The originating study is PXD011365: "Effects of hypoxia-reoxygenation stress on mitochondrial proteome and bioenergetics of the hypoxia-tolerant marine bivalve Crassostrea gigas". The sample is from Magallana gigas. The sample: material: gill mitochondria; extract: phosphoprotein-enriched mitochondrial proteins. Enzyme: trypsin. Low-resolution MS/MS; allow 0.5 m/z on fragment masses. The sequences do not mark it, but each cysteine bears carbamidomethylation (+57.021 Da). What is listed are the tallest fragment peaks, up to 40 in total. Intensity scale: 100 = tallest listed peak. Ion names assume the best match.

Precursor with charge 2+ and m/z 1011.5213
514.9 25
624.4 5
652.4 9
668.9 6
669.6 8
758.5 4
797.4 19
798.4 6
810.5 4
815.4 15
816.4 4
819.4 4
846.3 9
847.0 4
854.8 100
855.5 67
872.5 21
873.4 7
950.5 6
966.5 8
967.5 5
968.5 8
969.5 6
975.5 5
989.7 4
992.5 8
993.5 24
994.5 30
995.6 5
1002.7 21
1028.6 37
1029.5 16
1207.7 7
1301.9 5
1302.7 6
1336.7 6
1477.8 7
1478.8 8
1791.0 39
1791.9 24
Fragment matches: 758.5 y7, 815.4 y8 +G, 1028.6 y10 +GR, 514.9 y10^2, 819.4 y16^2, 854.8 y17^2 +A, 669.6 b7, 994.5 b10 +PID, 1207.7 b12 +GR, 1791.0 b18, 797.4 y8-H2O, 1336.7 y13-NH3, 810.5 y16-H2O^2, 652.4 b7-NH3, 966.5 a10, 1002.7 precursor-H2O^2, 816.4 y8 M+1, 995.6 b10 M+1, 1029.5 y10 M+1, 1791.9 b18 M+1
Hits:
- VVDALGNPIDGRGPVNTDGR: 90%
Calculated monoisotopic mass: 2021.0290 Da | Mass error: -0.5 ppm | Share of listed intensity explained: 64% | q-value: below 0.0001 | Neutral mass: 2021.028 Da